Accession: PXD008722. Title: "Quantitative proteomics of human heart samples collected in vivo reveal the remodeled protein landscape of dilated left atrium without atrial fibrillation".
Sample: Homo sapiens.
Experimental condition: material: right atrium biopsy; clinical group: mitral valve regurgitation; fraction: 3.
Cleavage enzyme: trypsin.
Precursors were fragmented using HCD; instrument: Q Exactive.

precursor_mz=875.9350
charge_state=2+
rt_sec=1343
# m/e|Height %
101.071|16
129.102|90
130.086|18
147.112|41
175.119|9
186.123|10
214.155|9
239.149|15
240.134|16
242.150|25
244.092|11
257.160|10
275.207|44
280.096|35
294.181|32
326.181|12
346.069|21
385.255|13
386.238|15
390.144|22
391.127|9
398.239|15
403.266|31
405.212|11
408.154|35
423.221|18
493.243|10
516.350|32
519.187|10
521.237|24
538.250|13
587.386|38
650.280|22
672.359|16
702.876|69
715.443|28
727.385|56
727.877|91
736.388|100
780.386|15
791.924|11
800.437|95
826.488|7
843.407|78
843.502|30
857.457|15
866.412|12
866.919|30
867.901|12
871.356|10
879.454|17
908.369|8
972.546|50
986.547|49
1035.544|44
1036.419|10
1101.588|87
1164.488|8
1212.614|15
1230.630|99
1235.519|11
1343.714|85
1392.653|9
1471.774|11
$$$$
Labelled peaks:
y1: 147.11
y2: 275.21
y3: 403.27
y4: 516.35
y5: 587.39
y6: 715.44
y7: 843.50
y8: 972.55
y9: 1101.59
y10: 1230.63
y11: 1343.71
y11(2+): 672.36
y12: 1471.77
y12(2+): 736.39
y13(2+): 800.44
b2: 280.10
b3: 408.15
b4: 521.24
b5: 650.28
b7: 908.37
b8: 1036.42
b9: 1164.49
b10: 1235.52
y1-18: 129.10
y1-17: 130.09
y3-18: 385.26
y3-17: 386.24
y10-18: 1212.61
y12-18(2+): 727.39
y12-17(2+): 727.88
y13-17(2+): 791.92
b3-18: 390.14
b3-17: 391.13
a4: 493.24
int(QL-28): 214.16
int(QL): 242.15
int(KQ): 257.16
Q immonium: 101.07
Leading candidate: C[Trioxidation]KQLEEEQQALQKK
Match probability: 90%
Also possible: none close
Modified residues: trioxidation on C1; Monoisotopic mass: 1749.8567 Da; Error: -0.7 ppm; Protein match: Tropomyosin beta chain (TPM2, P07951); Location: 36-49; Organism: Homo sapiens; Measured neutral mass: 1749.855 Da; Stretches of unproven order: none